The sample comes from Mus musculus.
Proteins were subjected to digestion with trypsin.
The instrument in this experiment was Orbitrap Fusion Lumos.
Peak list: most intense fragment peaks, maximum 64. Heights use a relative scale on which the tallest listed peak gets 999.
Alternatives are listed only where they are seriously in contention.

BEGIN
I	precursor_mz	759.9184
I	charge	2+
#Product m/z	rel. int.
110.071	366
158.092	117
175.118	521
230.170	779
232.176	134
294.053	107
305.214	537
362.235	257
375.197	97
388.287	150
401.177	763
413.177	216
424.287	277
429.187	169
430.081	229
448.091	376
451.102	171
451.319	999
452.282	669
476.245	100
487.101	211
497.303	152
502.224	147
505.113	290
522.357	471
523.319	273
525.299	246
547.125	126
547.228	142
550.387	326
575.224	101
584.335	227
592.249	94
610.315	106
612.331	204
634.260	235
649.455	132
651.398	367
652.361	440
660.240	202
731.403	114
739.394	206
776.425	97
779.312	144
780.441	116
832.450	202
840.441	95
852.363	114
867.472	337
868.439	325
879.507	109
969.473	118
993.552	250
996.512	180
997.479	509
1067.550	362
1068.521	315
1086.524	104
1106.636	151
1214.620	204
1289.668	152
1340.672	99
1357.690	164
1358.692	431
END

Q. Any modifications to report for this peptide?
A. Yes. To report: a TMTpro tag on the N-terminus and a TMTpro tag on K8.

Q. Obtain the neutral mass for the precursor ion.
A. Neutral mass: 1517.822 Da; formula: (m/z − 1.00728) × 2.

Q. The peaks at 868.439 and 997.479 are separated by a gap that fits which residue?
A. The spacing of 129.040 matches glutamate (E), whose residue mass is 129.043.

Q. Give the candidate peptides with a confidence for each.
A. [TMTpro]-FAESEEAK[TMTpro] - near certain

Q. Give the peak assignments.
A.
m/z 451.319: y1
m/z 452.282: b1
m/z 305.214: tag ion
m/z 997.479: b6
m/z 522.357: y2
m/z 652.361: b3
m/z 651.398: y3
m/z 1067.550: y7
m/z 867.472: y5
m/z 868.439: b5
m/z 1068.521: b7
m/z 424.287: a1
m/z 523.319: b2
m/z 739.394: b4
m/z 996.512: y6
m/z 780.441: y4
m/z 840.441: a5

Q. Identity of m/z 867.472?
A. Ion: y5. m/z: 867.472. Corresponds to the last 5 residues (SEEAK), charge 1+.

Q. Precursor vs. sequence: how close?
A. Calculation gives m/z 759.9184, hence an error of 0.0 ppm.

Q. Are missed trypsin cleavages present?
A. No missed sites.